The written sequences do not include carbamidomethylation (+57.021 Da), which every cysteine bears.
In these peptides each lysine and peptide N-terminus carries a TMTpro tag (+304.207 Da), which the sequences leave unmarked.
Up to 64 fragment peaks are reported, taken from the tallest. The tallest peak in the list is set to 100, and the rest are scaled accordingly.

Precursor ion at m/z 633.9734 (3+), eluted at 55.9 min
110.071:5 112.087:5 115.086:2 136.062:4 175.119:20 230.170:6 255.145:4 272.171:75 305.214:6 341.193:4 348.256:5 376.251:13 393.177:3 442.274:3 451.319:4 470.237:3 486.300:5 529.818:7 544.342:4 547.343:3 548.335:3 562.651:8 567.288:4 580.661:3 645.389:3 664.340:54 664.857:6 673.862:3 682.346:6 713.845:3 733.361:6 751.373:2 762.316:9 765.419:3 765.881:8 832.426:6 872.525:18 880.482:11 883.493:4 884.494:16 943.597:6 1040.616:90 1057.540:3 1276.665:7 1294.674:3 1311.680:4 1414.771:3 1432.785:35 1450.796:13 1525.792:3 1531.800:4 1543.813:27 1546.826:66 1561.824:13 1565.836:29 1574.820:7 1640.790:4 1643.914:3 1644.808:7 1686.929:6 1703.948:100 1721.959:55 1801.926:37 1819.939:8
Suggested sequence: APATARVS[Phospho]PPES[Phospho]PR
Confidence in the match: 99%
Could also be: none found
Formula: C69[13C]7H129N21[15N]2O29P2
Precursor error: +0.3 ppm
Intensity explained: 37%
Bonds covered: 8 of 13
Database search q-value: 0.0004
From protein: Regulating synaptic membrane exocytosis protein 1 (Rims1, Q9JIR4)
Protein positions: 436-449
Taxon: Rattus norvegicus
Peak assignments: y_1 at 175.119 | y_2 at 272.171 | y_6 at 762.316 | b_1 at 376.251 | b_3 at 544.342 | b_4 at 645.389 | b_6 at 872.525 | b_7(2+) at 486.300 | y_2-NH3 at 255.145 | y_3-H3PO4 at 341.193 | y_4-H3PO4 at 470.237 | y_5-H3PO4 at 567.288 | y_6-H3PO4 at 664.340 | y_13-H3PO4(2+) at 713.845 | b_8-H3PO4 at 1040.616 | b_12-H3PO4(2+) at 765.881 | a_1 at 348.256 | Imm-R-NH3 at 112.087 | cleaved tag at 305.214

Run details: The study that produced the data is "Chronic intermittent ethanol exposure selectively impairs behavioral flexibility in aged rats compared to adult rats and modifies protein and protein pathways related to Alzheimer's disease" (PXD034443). Species of origin: Rattus norvegicus. Sample conditions: material: hippocampus; time: aged (70 weeks old at start); extract: phosphopeptide enrichment; tmt mix: ethanol gavage and water gavage rats; fraction: 4. Digestion protease: trypsin. Data were collected on Q Exactive HF.